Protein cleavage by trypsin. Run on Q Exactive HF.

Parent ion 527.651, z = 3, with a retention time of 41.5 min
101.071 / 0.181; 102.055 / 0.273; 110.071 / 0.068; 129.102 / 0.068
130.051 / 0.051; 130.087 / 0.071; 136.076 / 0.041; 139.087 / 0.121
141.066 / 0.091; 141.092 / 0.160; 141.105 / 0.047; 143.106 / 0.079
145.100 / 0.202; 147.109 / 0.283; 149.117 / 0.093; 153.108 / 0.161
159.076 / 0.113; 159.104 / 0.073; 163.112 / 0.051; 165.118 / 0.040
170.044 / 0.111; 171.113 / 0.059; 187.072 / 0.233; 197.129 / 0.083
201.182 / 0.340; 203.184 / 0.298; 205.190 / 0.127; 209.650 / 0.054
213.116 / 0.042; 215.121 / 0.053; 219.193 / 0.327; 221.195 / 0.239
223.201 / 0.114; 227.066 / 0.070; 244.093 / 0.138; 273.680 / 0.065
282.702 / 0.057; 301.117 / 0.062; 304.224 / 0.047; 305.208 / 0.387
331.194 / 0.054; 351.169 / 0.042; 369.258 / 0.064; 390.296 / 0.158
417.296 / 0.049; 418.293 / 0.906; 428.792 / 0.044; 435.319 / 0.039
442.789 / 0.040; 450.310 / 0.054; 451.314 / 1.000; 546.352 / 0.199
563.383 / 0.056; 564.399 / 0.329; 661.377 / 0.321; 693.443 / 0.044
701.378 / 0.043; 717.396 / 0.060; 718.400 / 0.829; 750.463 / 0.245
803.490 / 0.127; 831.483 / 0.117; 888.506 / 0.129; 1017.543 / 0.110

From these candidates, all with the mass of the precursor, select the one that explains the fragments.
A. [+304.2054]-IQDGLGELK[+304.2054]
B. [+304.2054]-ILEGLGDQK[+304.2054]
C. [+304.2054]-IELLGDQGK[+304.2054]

Choose A, [+304.2054]-IQDGLGELK[+304.2054].

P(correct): 0.99
Matched peaks: {"immonium Q": 101.071, "immonium E": 102.055, "GE-CO internal": 159.076, "GL internal": 171.113, "GE internal": 187.072, "QD internal": 244.093, "y2^2+": 282.702, "a1": 390.296, "b1": 418.293, "y1": 451.314, "b2": 546.352, "y2": 564.399, "b3": 661.377, "y3": 693.443, "b4-NH3": 701.378, "b4": 718.400, "y4": 750.463, "a5": 803.490, "b5": 831.483, "b6": 888.506, "b7": 1017.543}